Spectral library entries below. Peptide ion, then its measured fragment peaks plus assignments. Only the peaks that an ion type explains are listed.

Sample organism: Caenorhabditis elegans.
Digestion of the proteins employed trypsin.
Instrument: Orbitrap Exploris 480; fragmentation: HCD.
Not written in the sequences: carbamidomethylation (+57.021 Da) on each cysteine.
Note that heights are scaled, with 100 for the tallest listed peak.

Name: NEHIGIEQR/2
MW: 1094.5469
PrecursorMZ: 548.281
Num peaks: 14
175.118 31 y1
216.097 9 a2
226.081 9 b2-H2O
303.176 29 y2
363.136 14 b3-H2O
381.149 38 b3
426.735 50 y7++
432.221 11 y3
494.233 16 b4
539.274 15 precursor-H2O++
539.769 19 precursor-NH3++
602.322 100 y5
715.410 63 y6
852.459 16 y7
Chance of being right: 0.99

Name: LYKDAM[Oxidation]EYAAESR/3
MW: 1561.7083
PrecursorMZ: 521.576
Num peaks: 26
136.075 100 imm Y
143.081 5 int(AA)
158.092 5 y1-NH3
175.118 20 y1
245.124 5 y2-NH3
249.158 29 a2
262.150 30 y2
277.153 7 b2
292.165 7 int(YK)
348.668 5 y6++
391.192 15 y3
434.199 7 b7++
462.229 53 y4
533.266 85 y5
611.783 5 y11-CH4SO++
634.777 6 y11-H2O++
643.784 21 y11++
693.320 8 y12-CH4SO++
696.327 26 y6
725.318 10 y12++
738.342 7 b6
803.386 9 b7-CH4SO
825.366 16 y7
867.378 18 b7
1094.465 5 y10-CH4SO
1158.465 7 y10
Chance of being right: 0.99

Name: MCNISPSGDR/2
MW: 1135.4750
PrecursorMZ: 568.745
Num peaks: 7
175.118 28 y1
292.078 52 b2
406.118 26 b3
531.251 77 y5
618.278 100 y6
731.368 23 y7
845.411 67 y8
Chance of being right: 0.99

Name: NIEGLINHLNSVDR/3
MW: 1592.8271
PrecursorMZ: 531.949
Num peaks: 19
175.118 13 y1
200.138 100 a2
228.133 22 b2
300.153 6 int(IEG)
420.718 16 y7++
469.226 6 y8-NH3++
476.240 6 y4
477.739 12 y8++
534.281 8 y9++
534.783 8 y9++ 13C
590.283 21 y5
619.332 23 y11++
674.854 26 y12-H2O++
675.341 23 y12-NH3++
683.856 24 y12++
703.369 21 y6
840.430 15 y7
954.468 23 y8
1067.549 5 y9
Chance of being right: 0.99

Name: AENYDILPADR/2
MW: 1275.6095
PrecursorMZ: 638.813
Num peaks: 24
136.075 11 imm Y
173.091 31 a2
175.118 27 y1
201.086 40 b2
226.082 5 int(EN-H2O)
244.093 3 int(EN)
250.117 24 int(NY-CO)
278.112 18 int(NY)
315.128 31 b3
393.138 13 int(NYD)
441.205 10 y4-NH3
450.199 6 a4
458.234 100 y4
478.193 5 b4
571.317 65 y5
576.194 7 b5-NH3
593.214 10 b5
684.400 54 y6
689.274 3 b6-NH3
799.427 91 y7
898.431 9 b8-H2O
962.489 34 y8
1059.514 7 y9-NH3
1076.535 26 y9
Chance of being right: 0.99